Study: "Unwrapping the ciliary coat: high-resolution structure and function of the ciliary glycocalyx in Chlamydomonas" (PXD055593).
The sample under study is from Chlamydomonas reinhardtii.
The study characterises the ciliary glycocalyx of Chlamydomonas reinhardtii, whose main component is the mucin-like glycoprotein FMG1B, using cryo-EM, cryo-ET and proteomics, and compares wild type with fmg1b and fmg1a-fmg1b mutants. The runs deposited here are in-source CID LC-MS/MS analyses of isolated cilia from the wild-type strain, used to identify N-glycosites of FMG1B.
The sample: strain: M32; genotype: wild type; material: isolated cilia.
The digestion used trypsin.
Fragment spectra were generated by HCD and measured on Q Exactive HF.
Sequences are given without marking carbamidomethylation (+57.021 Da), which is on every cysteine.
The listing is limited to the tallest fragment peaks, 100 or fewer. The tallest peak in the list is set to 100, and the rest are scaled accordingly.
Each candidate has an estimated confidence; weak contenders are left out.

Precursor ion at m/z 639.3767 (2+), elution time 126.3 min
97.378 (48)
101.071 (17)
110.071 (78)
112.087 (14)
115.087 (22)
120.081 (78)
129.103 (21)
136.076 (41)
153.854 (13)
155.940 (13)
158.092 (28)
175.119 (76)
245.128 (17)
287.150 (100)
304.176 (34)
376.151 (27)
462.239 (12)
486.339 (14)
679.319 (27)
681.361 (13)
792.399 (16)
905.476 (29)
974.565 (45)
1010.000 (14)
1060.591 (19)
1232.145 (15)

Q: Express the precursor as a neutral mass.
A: 1276.739 Da, obtained as 2 × (m/z − 1.00728).

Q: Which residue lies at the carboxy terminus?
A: It is arginine (R).

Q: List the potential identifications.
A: FRPYDLLVVR
Confidence: almost certain, 99%

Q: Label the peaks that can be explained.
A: y1 +R (175.119); y4 +LVV (486.339); y8 (974.565); b2 +FR (304.176); b5 +PYD (679.319); b6 +L (792.399); y1-17 (158.092); b2-17 (287.150); internal PYD (376.151); immonium R-17 (112.087); immonium F (120.081); immonium Y (136.076)